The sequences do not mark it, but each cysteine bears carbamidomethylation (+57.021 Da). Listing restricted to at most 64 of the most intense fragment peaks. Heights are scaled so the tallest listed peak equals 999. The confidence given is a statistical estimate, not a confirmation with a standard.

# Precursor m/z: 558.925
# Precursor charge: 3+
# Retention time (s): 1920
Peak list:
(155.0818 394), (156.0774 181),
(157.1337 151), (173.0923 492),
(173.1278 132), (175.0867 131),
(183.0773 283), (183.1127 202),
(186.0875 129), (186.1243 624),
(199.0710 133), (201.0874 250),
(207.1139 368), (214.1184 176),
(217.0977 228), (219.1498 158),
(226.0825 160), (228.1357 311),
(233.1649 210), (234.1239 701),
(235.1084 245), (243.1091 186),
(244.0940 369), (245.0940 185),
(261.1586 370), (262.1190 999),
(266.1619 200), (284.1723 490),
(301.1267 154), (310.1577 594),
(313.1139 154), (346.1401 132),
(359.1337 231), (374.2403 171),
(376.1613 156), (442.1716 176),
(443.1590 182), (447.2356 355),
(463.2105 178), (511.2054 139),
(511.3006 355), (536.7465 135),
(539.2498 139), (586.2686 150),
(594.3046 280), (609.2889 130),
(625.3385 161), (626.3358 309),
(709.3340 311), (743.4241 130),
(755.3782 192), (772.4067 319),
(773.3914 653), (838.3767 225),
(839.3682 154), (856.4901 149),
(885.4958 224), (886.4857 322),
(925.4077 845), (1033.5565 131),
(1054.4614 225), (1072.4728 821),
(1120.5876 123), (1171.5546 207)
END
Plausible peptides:
1) GANFNVFSEDFYHK - very strong
PTMs: none | Theoretical neutral mass: 1673.7474 Da | Intensity explained: 28% | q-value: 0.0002
Peaks accounted for:
* 284.17 = y2
* 447.24 = y3
* 594.30 = y4
* 709.33 = y5
* 838.38 = y6
* 925.41 = y7
* 463.21 = y7^2
* 1072.47 = y8
* 536.75 = y8^2
* 1171.55 = y9
* 586.27 = y9^2
* 243.11 = b3
* 266.16 = y2-18
* 1054.46 = y8-18
* 226.08 = b3-17
* 376.16 = internal-NFN
Likely interfering peptide: EALNESFLFNHLNK (3+, m/z 559.29): b2 201.09, y2 261.16, y3 374.24, y4 511.30, y5 625.34, y6 772.41, y7 885.50

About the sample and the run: The sample: organism: Plasmodium falciparum; strain: NF54; extract: streptavidin pull-down of biotinylated proteins; method: nanoLC-MS/MS Orbitrap Exploris 480 DDA positive mode. Proteins were subjected to digestion with trypsin. For these spectra the fragmentation method was HCD.